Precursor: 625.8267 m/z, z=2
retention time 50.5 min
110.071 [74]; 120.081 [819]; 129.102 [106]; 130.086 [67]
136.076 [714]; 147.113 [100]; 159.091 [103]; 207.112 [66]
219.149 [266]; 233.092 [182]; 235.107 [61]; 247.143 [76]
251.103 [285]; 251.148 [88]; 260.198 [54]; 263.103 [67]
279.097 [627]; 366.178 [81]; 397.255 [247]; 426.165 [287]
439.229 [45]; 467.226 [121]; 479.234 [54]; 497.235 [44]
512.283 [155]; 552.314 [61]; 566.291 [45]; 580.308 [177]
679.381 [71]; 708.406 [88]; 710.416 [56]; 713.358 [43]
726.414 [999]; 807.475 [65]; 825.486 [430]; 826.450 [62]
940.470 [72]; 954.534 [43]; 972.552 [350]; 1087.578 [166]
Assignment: YDFVTLDHLK
Estimated confidence: 0.99
Calculated monoisotopic mass: 1249.6343 Da; Intensity explained: 86%; Bonds covered: 8 of 9; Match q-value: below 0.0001; Protein match: beta-galactosidase (SMACR_06980, A0A8S8ZLJ7); Location: 620-629; Protein's organism: Sordaria macrospora
Fragment assignments: 726.414 y6 | 120.081 immonium F | 136.076 immonium Y | 279.097 b2 | 825.486 y7 | 972.552 y8 | 426.165 b3 | 251.103 a2 | 219.149 int. FV-CO | 397.255 y3 | 1087.578 y9 | 512.283 y4 | 467.226 int. TLDH | 129.102 y1-H2O | 147.113 y1 | 251.148 int. HL | 708.406 y6-H2O | 366.178 int. LDH | 247.143 int. FV | 110.071 immonium H | 130.086 y1-NH3 | 263.103 int. DF | 807.475 y7-H2O | 235.107 int. DF-CO | 260.198 y2 | 954.534 y8-H2O

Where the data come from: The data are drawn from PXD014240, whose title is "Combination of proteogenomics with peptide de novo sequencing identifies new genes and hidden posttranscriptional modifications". The sample derives from Sordaria macrospora. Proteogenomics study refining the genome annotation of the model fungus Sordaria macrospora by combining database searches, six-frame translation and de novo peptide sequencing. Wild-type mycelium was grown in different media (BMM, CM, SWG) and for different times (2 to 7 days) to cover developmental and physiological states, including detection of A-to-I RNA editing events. Sample details: strain: R19027 (wild type); genotype: wild type; genome: PRJNA391581; material: mycelium; time: 7 days; medium: BMM liquid medium; method: trypsin digestion, pH 8. For digestion, trypsin was used.